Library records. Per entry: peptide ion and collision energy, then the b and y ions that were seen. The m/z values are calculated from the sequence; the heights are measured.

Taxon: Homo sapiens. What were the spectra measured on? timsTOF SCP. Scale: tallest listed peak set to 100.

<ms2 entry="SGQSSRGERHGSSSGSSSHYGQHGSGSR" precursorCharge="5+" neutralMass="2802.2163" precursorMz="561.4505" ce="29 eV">
<ms2>
<ion mz="319.172" intensity="93" label="y3"/>
<ion mz="393.186" intensity="26" label="y8^2"/>
<ion mz="406.204" intensity="38" label="y4"/>
<ion mz="463.226" intensity="98" label="y5"/>
<ion mz="474.718" intensity="100" label="y9^2"/>
<ion mz="543.247" intensity="50" label="y10^2"/>
<ion mz="570.269" intensity="21" label="b11^2"/>
<ion mz="586.763" intensity="18" label="y11^2"/>
<ion mz="600.285" intensity="42" label="y6"/>
<ion mz="630.279" intensity="47" label="y12^2"/>
<ion mz="657.301" intensity="36" label="b13^2"/>
<ion mz="700.817" intensity="45" label="b14^2"/>
<ion mz="702.306" intensity="23" label="y14^2"/>
<ion mz="729.327" intensity="51" label="b15^2"/>
<ion mz="785.365" intensity="19" label="y8"/>
<ion mz="816.359" intensity="29" label="b17^2"/>
<ion mz="859.875" intensity="38" label="b18^2"/>
<ion mz="861.365" intensity="35" label="y18^2"/>
<ion mz="928.405" intensity="29" label="b19^2"/>
<ion mz="948.428" intensity="25" label="y9"/>
<ion mz="1102.477" intensity="12" label="b22^2"/>
</ms2>
</ms2>

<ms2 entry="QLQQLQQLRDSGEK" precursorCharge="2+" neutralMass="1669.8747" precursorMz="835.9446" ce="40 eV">
<ms2>
<ion mz="370.208" intensity="68" label="b3"/>
<ion mz="420.209" intensity="81" label="y4"/>
<ion mz="498.267" intensity="100" label="b4"/>
<ion mz="611.351" intensity="63" label="b5"/>
<ion mz="691.337" intensity="25" label="y6"/>
<ion mz="867.468" intensity="61" label="b7"/>
<ion mz="1173.622" intensity="21" label="y10"/>
</ms2>
</ms2>

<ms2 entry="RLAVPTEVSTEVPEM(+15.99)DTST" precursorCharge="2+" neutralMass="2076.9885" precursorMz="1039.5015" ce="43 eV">
<ms2>
<ion mz="440.298" intensity="66" label="b4"/>
<ion mz="767.441" intensity="47" label="b7"/>
<ion mz="796.303" intensity="50" label="y7"/>
<ion mz="866.509" intensity="100" label="b8"/>
<ion mz="895.371" intensity="68" label="y8"/>
<ion mz="1054.589" intensity="50" label="b10"/>
</ms2>
</ms2>

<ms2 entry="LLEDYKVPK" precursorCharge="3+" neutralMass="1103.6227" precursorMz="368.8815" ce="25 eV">
<ms2>
<ion mz="227.175" intensity="62" label="b2"/>
<ion mz="244.166" intensity="98" label="y2"/>
<ion mz="343.234" intensity="82" label="y3"/>
<ion mz="439.735" intensity="100" label="y7^2"/>
<ion mz="471.245" intensity="42" label="b4"/>
<ion mz="471.329" intensity="8" label="y4"/>
<ion mz="496.277" intensity="77" label="y8^2"/>
<ion mz="634.392" intensity="38" label="y5"/>
<ion mz="749.419" intensity="55" label="y6"/>
<ion mz="878.462" intensity="65" label="y7"/>
</ms2>
</ms2>

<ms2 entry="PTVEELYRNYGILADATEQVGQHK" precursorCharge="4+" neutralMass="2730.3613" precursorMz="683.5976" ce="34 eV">
<ms2>
<ion mz="284.172" intensity="47" label="y2"/>
<ion mz="284.664" intensity="42" label="y5^2"/>
<ion mz="298.176" intensity="65" label="b3"/>
<ion mz="412.230" intensity="45" label="y3"/>
<ion mz="413.214" intensity="40" label="y7^2"/>
<ion mz="427.219" intensity="50" label="b4"/>
<ion mz="463.738" intensity="49" label="y8^2"/>
<ion mz="469.252" intensity="74" label="y4"/>
<ion mz="499.257" intensity="72" label="y9^2"/>
<ion mz="556.261" intensity="16" label="b5"/>
<ion mz="556.770" intensity="67" label="y10^2"/>
<ion mz="568.320" intensity="51" label="y5"/>
<ion mz="592.289" intensity="64" label="y11^2"/>
<ion mz="633.312" intensity="4" label="b10^2"/>
<ion mz="648.831" intensity="67" label="y12^2"/>
<ion mz="661.822" intensity="100" label="b11^2"/>
<ion mz="669.345" intensity="47" label="b6"/>
<ion mz="696.379" intensity="82" label="y6"/>
<ion mz="705.373" intensity="6" label="y13^2"/>
<ion mz="718.364" intensity="70" label="b12^2"/>
<ion mz="810.425" intensity="32" label="b14^2"/>
<ion mz="825.421" intensity="19" label="y7"/>
<ion mz="832.409" intensity="43" label="b7"/>
<ion mz="867.938" intensity="59" label="b15^2"/>
<ion mz="903.457" intensity="51" label="b16^2"/>
<ion mz="926.469" intensity="39" label="y8"/>
<ion mz="953.981" intensity="45" label="b17^2"/>
<ion mz="997.506" intensity="31" label="y9"/>
<ion mz="1018.502" intensity="65" label="b18^2"/>
<ion mz="1088.561" intensity="41" label="y19^2"/>
<ion mz="1102.553" intensity="4" label="b9"/>
<ion mz="1112.533" intensity="27" label="y10"/>
<ion mz="1183.570" intensity="46" label="y11"/>
<ion mz="1435.722" intensity="11" label="b12"/>
</ms2>
</ms2>

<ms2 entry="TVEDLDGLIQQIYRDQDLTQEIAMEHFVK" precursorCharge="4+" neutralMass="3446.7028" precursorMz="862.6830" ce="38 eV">
<ms2>
<ion mz="246.181" intensity="93" label="y2"/>
<ion mz="330.166" intensity="43" label="b3"/>
<ion mz="393.250" intensity="63" label="y3"/>
<ion mz="431.218" intensity="55" label="y7^2"/>
<ion mz="445.193" intensity="49" label="b4"/>
<ion mz="487.760" intensity="12" label="y8^2"/>
<ion mz="530.309" intensity="64" label="y4"/>
<ion mz="552.281" intensity="65" label="y9^2"/>
<ion mz="558.277" intensity="67" label="b5"/>
<ion mz="616.311" intensity="82" label="y10^2"/>
<ion mz="659.351" intensity="43" label="y5"/>
<ion mz="666.834" intensity="72" label="y11^2"/>
<ion mz="673.304" intensity="58" label="b6"/>
<ion mz="723.376" intensity="54" label="y12^2"/>
<ion mz="730.325" intensity="33" label="b7"/>
<ion mz="790.392" intensity="85" label="y6"/>
<ion mz="843.409" intensity="22" label="b8"/>
<ion mz="844.919" intensity="65" label="y14^2"/>
<ion mz="861.429" intensity="64" label="y7"/>
<ion mz="902.433" intensity="100" label="y15^2"/>
<ion mz="944.476" intensity="57" label="b16^2"/>
<ion mz="974.513" intensity="53" label="y8"/>
<ion mz="980.483" intensity="73" label="y16^2"/>
<ion mz="1001.989" intensity="52" label="b17^2"/>
<ion mz="1058.531" intensity="83" label="b18^2"/>
<ion mz="1084.552" intensity="79" label="b10"/>
<ion mz="1103.555" intensity="22" label="y9"/>
<ion mz="1118.557" intensity="73" label="y18^2"/>
<ion mz="1182.586" intensity="46" label="y19^2"/>
<ion mz="1212.611" intensity="52" label="b11"/>
<ion mz="1246.616" intensity="43" label="y20^2"/>
<ion mz="1303.158" intensity="61" label="y21^2"/>
<ion mz="1332.662" intensity="38" label="y11"/>
<ion mz="1388.210" intensity="24" label="y23^2"/>
</ms2>
</ms2>